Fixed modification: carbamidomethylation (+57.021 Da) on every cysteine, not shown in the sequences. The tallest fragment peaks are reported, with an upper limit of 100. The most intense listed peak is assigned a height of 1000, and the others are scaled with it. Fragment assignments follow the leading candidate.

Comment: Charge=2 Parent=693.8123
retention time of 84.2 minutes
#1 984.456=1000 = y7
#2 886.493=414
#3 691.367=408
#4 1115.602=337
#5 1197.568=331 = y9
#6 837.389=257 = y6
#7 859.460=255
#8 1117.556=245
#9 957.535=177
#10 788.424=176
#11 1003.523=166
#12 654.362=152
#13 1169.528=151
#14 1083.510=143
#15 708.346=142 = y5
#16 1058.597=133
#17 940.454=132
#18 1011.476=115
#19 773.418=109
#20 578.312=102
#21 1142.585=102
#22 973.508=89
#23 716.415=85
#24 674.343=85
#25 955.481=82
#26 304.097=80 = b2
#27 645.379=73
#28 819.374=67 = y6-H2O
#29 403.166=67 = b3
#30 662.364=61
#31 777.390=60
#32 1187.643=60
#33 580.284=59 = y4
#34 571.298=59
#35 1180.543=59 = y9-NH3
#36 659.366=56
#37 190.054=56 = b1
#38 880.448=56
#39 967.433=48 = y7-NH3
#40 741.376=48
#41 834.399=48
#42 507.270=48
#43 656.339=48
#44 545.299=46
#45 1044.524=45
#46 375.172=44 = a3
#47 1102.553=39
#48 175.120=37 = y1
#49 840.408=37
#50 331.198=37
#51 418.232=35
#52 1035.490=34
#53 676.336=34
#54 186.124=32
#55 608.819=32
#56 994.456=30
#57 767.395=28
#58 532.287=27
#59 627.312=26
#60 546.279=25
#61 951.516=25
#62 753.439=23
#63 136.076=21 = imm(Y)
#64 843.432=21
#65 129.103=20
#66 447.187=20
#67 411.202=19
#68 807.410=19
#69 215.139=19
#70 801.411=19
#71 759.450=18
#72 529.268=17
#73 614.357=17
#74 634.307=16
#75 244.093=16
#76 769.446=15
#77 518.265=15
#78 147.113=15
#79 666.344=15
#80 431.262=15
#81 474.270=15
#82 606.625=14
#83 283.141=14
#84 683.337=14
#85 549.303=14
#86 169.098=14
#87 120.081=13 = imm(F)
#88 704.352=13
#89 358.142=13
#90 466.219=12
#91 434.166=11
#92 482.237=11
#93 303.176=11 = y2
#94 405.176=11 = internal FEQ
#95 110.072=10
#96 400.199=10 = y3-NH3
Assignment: [Acetyl]-M[Oxidation]NVFEQYNQR (0.99)
Theoretical neutral mass: 1385.6034 Da | Intensity explained: 30% | Cleavages seen: 8 of 9 | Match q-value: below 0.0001 | Protein match: Bax inhibitor-1, putative (BN1205_078260, B9PLK6) | Protein positions: 1-10 | Measured neutral mass: 1385.610 Da | Stretches of unproven order: Y7-N8

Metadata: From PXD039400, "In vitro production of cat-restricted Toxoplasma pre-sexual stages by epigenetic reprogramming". The study's record names Homo sapiens and Toxoplasma gondii RH. Peptides were generated by digestion with trypsin. The mass spectrometer was Q Exactive HF.